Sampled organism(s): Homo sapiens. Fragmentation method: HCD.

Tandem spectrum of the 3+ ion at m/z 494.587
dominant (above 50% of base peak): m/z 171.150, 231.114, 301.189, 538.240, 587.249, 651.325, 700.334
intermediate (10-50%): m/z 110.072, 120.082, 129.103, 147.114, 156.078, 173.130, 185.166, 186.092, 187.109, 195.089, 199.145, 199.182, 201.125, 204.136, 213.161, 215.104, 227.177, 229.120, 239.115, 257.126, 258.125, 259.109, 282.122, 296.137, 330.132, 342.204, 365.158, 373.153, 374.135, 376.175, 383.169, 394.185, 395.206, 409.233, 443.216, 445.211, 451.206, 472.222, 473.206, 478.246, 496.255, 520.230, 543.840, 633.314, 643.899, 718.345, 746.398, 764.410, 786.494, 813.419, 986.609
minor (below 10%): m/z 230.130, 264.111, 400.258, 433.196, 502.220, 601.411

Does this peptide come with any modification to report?
No, there is none to report.

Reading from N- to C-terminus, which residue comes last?
The residue is histidine (H).

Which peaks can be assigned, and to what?
156.078 y1
257.126 y2
394.185 y3
451.206 y4
538.240 y5
651.325 y6
764.410 y7
718.345 b6
239.115 y2-H2O
376.175 y3-H2O
433.196 y4-H2O
520.230 y5-H2O
633.314 y6-H2O
746.398 y7-H2O
258.125 b2-H2O
259.109 b2-NH3
373.153 b3-H2O
374.135 b3-NH3
472.222 b4-H2O
473.206 b4-NH3
587.249 b5-H2O
700.334 b6-H2O
813.419 b7-H2O
173.130 internal IS-CO
187.109 internal DV-CO
195.089 internal GH
199.182 internal IL-CO
201.125 internal IS
215.104 internal DV
227.177 internal IL
229.120 internal DI
264.111 internal SGH-H2O
282.122 internal SGH
296.137 internal GHT
330.132 internal DVD
342.204 internal DIL
383.169 internal SGHT
395.206 internal ISGH
443.216 internal DVDI
110.072 imm. H
120.082 imm. F

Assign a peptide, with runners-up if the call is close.
* QFDVDILISGHTH, probability 99%

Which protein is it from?
Vacuolar protein sorting-associated protein 29 (VPS29, Q9UBQ0), residues 105 to 117.

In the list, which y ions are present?
y1, y2, y3, y4, y5, y6 and y7.

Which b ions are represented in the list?
b6.